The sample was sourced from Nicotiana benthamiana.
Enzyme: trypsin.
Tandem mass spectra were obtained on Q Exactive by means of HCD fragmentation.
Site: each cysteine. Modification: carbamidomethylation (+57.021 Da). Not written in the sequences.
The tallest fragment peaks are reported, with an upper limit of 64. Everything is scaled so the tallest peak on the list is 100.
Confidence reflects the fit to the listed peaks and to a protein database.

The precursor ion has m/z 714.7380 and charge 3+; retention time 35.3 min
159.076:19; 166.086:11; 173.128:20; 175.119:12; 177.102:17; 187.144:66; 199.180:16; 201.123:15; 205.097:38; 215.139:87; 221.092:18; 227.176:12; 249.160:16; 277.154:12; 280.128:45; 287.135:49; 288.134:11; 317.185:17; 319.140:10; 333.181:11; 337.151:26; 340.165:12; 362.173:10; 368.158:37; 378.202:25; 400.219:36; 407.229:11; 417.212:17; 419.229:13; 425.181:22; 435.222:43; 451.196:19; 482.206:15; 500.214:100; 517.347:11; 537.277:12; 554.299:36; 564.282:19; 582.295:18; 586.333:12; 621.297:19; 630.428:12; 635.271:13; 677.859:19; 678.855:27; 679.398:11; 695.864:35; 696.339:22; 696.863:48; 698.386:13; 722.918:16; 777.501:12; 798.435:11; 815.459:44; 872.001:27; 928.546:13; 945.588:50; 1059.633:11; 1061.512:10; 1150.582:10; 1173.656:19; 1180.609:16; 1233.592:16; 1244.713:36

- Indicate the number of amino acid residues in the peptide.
  A total of 20 residues.

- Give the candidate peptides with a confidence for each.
  SAQLIGQSIANNPAFITLRK
Assignment confidence: 99%

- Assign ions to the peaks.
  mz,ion
945.59,y(8)
287.14,b(3)
815.46,y(15)^2+
400.22,b(4)
1244.71,y(11)
872.00,y(16)^2+
159.08,b(2)
1180.61,b(12)-17
722.92,y(13)^2+
928.55,y(17)^2+
698.39,b(7)
630.43,y(5)
777.50,y(6)
1059.63,y(9)
517.35,y(4)
679.40,y(12)^2+